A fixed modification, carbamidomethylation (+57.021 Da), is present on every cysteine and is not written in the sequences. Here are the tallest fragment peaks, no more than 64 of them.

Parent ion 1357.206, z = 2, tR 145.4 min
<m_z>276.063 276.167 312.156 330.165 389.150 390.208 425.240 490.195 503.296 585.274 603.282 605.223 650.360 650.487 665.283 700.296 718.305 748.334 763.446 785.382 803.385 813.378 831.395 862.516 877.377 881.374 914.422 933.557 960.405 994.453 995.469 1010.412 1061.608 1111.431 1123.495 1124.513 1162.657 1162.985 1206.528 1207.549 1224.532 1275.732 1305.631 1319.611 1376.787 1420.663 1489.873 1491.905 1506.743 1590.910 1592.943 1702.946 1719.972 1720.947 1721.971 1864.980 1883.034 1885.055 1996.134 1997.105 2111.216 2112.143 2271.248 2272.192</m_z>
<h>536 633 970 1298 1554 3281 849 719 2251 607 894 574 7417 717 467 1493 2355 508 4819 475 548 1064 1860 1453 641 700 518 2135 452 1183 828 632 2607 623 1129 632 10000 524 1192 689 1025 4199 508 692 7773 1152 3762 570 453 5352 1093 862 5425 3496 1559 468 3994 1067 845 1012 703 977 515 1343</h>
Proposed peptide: LDTLCDLYETLTITQAVIFLNTR 0.50; else LDTLCDLYETLTITQAVIFINTR 0.50
Explained peaks (best match):
| m/z | ion |
|---|---|
| 276.063 | CD internal |
| 276.167 | y2 |
| 312.156 | b3-H2O |
| 330.165 | b3 |
| 389.150 | LCD internal |
| 390.208 | y3 |
| 425.240 | b4-H2O |
| 490.195 | DTLC internal |
| 503.296 | y4 |
| 585.274 | b5-H2O |
| 603.282 | b5 |
| 650.360 | y5 |
| 700.296 | b6-H2O |
| 718.305 | b6 |
| 763.446 | y6 |
| 813.378 | b7-H2O |
| 831.395 | b7 |
| 862.516 | y7 |
| 933.557 | y8 |
| 994.453 | b8 |
| 1061.608 | y9 |
| 1123.495 | b9 |
| 1162.657 | y10 |
| 1206.528 | b10-H2O |
| 1224.532 | b10 |
| 1275.732 | y11 |
| 1319.611 | b11-H2O |
| 1376.787 | y12 |
| 1420.663 | b12-H2O |
| 1489.873 | y13 |
| 1590.910 | y14 |
| 1702.946 | y15-NH3 |
| 1719.972 | y15 |
| 1883.034 | y16 |
| 1996.134 | y17 |

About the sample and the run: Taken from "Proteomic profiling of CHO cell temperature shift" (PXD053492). organism=Cricetulus griseus. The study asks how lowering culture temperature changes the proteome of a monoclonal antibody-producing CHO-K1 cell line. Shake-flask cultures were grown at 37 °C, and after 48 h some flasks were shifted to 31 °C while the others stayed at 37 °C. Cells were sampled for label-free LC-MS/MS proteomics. Recorded for this sample: strain: CHO-K1 (monoclonal antibody producing); material: cells; medium: SFM-II; treatment: 37 °C (no shift). Proteolysis: trypsin. Fragmentation was carried out by HCD, with Orbitrap Eclipse as the instrument.